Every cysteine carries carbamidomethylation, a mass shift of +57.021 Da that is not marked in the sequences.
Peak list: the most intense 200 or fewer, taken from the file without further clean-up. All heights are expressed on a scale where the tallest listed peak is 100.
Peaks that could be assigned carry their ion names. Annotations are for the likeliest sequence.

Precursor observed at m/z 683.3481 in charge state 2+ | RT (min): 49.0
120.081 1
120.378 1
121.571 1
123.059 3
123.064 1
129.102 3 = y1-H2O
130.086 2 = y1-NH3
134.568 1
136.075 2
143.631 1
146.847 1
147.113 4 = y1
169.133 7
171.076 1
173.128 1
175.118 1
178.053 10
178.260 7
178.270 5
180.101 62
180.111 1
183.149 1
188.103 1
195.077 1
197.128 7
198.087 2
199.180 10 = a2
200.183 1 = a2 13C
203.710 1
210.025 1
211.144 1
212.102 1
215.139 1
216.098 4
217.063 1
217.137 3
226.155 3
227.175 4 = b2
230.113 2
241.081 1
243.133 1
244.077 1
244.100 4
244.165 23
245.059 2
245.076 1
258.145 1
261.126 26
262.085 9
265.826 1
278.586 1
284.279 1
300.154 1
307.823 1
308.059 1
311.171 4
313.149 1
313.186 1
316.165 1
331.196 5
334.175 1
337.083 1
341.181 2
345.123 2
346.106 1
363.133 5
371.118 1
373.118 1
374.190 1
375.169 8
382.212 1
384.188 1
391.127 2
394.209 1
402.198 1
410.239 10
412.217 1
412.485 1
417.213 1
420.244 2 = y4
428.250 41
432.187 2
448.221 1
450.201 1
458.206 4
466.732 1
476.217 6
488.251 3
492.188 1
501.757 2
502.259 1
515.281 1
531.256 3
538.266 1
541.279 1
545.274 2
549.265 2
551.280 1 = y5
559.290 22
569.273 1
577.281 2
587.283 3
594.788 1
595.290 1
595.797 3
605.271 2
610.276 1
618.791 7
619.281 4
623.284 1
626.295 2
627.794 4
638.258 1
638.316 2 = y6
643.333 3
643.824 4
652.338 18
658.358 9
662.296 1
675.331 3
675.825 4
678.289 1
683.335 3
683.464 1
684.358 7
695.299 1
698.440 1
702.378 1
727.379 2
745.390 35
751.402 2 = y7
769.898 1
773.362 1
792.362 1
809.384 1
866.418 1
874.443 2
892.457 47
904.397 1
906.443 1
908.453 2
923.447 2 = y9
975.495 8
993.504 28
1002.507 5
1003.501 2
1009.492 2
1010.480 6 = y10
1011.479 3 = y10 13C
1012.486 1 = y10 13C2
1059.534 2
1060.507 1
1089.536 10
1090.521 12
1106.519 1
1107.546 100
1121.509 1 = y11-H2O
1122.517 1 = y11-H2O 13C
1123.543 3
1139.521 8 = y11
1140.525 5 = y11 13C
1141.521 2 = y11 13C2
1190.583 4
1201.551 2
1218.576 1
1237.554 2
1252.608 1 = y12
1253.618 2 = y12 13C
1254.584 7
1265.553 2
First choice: LLESGDLSMSSVK
Est. probability: 90%
Modified residues: none; Theoretical neutral mass: 1364.6857 Da; Precursor mass error: -3.0 ppm; Matched intensity: 8%; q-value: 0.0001; From protein: AP-3 complex subunit delta (AP3D1, A0A0A0MVH6); Residues: 1121-1133; Measured neutral mass: 1364.682 Da; Residues whose order the peaks leave open: G5-D6, S10-V12
Likely co-fragmented peptide: IM(+15.99)NTFSVMPSPK [z=2] - 244.165 is y2, 261.126 is b2, 331.196 is y3, 375.169 is b3, 428.250 is y4, 476.217 is b4, 559.290 is y5, 623.284 is b5, 658.358 is y6, 745.390 is y7, 809.384 is b7, 892.457 is y8, 993.504 is y9, 1107.546 is y10, 1254.584 is y11

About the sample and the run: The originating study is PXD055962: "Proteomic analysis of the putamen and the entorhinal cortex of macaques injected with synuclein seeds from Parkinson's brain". The sample: organism: Papio (baboon). The enzyme used for digestion was trypsin. Note that the data were acquired on Orbitrap Fusion Lumos with HCD fragmentation.